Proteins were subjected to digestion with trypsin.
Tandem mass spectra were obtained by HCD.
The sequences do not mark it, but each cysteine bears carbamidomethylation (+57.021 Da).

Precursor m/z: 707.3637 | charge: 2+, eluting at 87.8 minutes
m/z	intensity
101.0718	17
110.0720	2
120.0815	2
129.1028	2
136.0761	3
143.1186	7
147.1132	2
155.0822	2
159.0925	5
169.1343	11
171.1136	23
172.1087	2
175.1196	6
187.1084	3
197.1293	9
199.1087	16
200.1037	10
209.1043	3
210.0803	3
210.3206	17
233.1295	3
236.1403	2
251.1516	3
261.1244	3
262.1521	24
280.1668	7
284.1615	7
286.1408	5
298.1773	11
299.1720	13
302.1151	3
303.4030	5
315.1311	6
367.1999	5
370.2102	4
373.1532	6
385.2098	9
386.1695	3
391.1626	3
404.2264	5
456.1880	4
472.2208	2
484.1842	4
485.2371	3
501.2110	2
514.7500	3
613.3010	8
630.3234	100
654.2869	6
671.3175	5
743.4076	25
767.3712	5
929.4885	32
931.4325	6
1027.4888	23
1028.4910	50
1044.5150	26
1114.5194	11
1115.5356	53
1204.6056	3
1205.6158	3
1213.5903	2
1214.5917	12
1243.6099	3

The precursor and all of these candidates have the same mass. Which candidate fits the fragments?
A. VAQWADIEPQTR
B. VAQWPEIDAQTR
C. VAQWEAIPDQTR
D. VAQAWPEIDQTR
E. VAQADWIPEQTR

E

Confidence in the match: very strong, 99%
Peak identities: 175.1196 y1 +R | 404.2264 y3 +QT | 630.3234 y5 +PE | 743.4076 y6 +I | 929.4885 y7 +W | 1044.5150 y8 +D | 1243.6099 y10 +QA | 171.1136 b2 +VA | 299.1720 b3 +Q | 370.2102 b4 +A | 485.2371 b5 +D | 671.3175 b6 +W | 613.3010 y5-NH3 | 1027.4888 y8-NH3 | 654.2869 b6-NH3 | 767.3712 b7-NH3 | 143.1186 a2 | 172.1087 internal AQ-CO | 200.1037 internal AQ | 302.1151 internal DW | 315.1311 internal QAD | 373.1532 internal ADW | 386.1695 internal AQAD | 501.2110 internal QADW | 101.0718 imm Q | 159.0925 imm W
Apparently also in the isolation window: TPVSPYLNYDSR/2 at m/z 706.35, with 199.1087 b2 | 262.1521 y2 | 298.1773 b3 | 385.2098 b4 | 1114.5194 y9 | 1213.5903 y10